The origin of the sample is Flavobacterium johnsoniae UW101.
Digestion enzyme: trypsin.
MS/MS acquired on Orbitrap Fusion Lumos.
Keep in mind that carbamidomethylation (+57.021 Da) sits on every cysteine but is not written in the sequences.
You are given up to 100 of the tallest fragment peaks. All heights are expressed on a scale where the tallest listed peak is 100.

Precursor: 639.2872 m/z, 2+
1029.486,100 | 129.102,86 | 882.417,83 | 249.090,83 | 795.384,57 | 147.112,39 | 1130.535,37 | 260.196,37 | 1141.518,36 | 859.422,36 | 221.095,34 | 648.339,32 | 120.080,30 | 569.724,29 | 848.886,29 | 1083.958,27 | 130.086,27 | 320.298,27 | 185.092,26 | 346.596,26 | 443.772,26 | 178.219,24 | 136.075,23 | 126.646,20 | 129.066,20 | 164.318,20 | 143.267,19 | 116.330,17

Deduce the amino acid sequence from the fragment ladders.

For the precursor at m/z 639.2872 in charge state 2+, the neutral mass is 1276.560 Da.

In the y series, reading runs from the C-terminus and begins at water plus a proton (19.018):
y1 147.112: +128.094 = K
y2 260.196: +113.084 = L/I
y ion 795.384: +535.188 = a stretch that the mass alone does not identify
y ion 882.417: +87.033 = S
y ion 1029.486: +147.069 = F
y ion 1130.535: +101.049 = T
End of the y ladder to MH+: 147.03 = M(+15.99)

Together the steps give M[+15.9949]TFS<gap 535.188>LK, with each open stretch written as its mass. L stands for leucine or isoleucine, which have the same mass.

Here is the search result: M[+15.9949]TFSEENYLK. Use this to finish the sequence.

- EENY: calculated 535.191, observed 535.188
Its calculated mass is 1276.565 Da, and the precursor gives 1276.560.

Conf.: secure, 99%
What each peak is:
mz,ion
1029.49,y_8
129.10,y_1-18
882.42,y_7
249.09,b_2
795.38,y_6
147.11,y_1
1130.54,y_9
260.20,y_2
221.10,a_2
648.34,y_5-18
120.08,imm F
130.09,y_1-17
185.09,b_2-64
136.08,imm Y